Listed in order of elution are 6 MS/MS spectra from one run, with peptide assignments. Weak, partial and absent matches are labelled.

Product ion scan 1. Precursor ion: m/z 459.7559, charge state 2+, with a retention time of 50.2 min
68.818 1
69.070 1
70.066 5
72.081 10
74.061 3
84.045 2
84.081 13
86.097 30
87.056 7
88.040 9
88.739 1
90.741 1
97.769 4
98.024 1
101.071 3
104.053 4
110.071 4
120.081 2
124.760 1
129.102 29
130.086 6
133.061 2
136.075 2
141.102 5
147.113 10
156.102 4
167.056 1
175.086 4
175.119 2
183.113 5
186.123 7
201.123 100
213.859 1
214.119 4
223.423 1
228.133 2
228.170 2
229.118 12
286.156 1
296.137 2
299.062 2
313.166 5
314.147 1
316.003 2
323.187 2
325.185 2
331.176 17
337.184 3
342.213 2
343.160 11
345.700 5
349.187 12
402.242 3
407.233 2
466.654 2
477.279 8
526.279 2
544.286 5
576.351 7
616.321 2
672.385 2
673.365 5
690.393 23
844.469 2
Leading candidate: no reliable match

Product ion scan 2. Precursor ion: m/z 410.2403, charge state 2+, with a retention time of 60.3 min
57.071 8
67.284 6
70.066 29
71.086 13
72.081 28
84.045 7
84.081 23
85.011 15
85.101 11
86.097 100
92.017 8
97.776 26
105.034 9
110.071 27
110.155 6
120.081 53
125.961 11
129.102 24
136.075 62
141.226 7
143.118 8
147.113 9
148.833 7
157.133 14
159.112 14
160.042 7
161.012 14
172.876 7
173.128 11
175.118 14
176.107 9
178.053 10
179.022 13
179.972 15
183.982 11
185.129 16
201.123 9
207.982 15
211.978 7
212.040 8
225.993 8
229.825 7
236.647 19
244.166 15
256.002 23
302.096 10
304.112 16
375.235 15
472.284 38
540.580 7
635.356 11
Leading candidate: LAYPISR [0.45]
Annotated peaks:
imm(L/I) 86.10
imm(Y) 136.08
y4 472.28
imm(P) 70.07
y4^2 236.65
b2 185.13
y3 375.24
a2 157.13
y1 175.12
y5 635.36

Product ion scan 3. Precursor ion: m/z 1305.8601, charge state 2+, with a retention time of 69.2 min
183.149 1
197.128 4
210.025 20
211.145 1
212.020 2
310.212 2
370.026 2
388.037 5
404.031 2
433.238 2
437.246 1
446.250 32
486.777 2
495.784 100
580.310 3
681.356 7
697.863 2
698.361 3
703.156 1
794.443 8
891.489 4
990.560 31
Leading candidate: unknown

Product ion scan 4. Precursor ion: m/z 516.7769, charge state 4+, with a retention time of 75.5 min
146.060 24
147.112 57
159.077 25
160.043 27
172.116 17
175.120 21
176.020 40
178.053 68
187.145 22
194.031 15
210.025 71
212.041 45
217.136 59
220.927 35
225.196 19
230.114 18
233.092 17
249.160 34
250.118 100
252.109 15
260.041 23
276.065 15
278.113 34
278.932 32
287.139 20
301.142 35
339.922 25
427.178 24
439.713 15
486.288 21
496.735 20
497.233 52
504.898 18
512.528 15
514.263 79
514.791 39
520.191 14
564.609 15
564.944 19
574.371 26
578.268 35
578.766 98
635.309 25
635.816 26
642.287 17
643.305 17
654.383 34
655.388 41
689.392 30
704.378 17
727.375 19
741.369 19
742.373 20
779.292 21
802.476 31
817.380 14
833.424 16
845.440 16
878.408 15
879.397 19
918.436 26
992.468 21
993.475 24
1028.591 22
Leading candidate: none found

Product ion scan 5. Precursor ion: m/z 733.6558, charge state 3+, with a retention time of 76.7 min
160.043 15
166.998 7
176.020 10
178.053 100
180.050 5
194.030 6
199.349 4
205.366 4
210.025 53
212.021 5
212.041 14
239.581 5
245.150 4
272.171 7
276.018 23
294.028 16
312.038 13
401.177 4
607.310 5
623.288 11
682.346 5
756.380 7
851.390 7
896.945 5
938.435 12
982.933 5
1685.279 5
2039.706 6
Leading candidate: SDSKGYYEETTSDINGNYR [0.60]
Annotated peaks:
y8 938.44
y5 623.29
y7 851.39
b7^2 401.18

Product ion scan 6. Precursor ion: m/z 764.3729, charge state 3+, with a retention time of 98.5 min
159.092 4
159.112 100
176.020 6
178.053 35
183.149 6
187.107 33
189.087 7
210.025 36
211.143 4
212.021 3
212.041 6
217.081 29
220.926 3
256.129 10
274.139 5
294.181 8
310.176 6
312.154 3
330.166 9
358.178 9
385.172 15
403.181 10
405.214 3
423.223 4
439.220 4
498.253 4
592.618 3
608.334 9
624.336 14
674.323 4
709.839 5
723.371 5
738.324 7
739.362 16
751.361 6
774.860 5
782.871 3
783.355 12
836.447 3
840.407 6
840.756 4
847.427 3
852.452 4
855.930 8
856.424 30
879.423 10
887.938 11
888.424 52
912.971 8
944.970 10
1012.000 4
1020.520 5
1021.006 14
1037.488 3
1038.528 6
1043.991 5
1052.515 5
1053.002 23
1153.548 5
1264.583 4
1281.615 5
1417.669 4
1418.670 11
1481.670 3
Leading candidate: no peptide assigned

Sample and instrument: Sampled organism(s): Arabidopsis thaliana. Flower tissue immunoprecipitation, methanol/ammonium acetate precipitation, reduction, alkylation, trypsin digestion; Easy-nanoLC-1000 coupled to Q-Exactive Plus, data-dependent acquisition, 160 min gradient. The sample: material: flowers, immunoprecipitated. The protease here was trypsin.